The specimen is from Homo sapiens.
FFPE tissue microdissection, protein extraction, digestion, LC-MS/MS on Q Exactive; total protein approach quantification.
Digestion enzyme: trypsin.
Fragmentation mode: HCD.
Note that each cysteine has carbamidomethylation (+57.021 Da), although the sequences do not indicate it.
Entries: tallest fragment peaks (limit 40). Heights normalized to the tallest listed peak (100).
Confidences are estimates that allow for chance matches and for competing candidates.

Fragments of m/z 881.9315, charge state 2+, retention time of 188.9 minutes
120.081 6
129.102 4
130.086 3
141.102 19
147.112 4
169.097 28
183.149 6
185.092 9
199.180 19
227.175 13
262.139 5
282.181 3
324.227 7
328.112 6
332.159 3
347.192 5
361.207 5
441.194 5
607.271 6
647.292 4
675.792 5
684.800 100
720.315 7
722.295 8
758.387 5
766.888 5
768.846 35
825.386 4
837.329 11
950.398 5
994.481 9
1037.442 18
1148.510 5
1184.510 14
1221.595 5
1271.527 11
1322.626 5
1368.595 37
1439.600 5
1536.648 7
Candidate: LLPAPSFSLDDMDVDK
Assignment confidence: 0.99
Calculated monoisotopic mass: 1761.8495 Da | Intensity explained: 81% | Neutral mass: 1761.848 Da | Order not shown by the fragments: P5-S6, S8-L9, M12-D13
Matched peaks: 147.112 y1, 262.139 y2, 361.207 y3, 607.271 y5, 722.295 y6, 837.329 y7, 1037.442 y9, 1184.510 y10, 1368.595 y12, 684.800 y12++, 720.315 y13++, 768.846 y14++, 825.386 y15++, 227.175 b2, 324.227 b3, 129.102 y1-H2O, 130.086 y1-NH3, 675.792 y12-H2O++, 199.180 a2, 141.102 internal PA-CO, 169.097 internal PA, 185.092 internal PS, 282.181 internal LPA, 332.159 internal PSF, 120.081 imm F